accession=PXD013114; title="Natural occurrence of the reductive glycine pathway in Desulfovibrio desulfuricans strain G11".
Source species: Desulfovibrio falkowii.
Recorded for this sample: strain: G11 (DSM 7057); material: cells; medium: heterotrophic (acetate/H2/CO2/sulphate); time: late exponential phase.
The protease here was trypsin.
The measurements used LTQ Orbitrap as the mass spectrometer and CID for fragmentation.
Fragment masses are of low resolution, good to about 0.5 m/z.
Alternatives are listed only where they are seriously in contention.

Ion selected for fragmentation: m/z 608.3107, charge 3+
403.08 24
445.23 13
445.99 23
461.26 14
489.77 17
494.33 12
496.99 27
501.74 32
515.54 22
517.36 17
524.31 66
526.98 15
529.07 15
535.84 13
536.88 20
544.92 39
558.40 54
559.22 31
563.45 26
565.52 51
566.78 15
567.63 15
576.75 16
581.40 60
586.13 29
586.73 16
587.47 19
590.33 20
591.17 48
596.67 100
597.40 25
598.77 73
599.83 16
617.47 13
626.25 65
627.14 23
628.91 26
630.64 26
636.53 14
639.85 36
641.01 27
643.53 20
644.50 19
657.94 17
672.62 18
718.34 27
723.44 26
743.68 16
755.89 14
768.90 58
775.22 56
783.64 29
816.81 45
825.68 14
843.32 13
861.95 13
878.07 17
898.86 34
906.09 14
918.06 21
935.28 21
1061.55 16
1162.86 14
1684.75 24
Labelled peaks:
403.08  y3+
775.22  y6+ or b14++
Candidate sequences:
1. TALQTTFATLNEEQQK (confidence 0.90)
Modified residues: none; Elemental formula: C78H127N21O29; Share of listed intensity explained: 5%; Bonds covered: 1 of 15; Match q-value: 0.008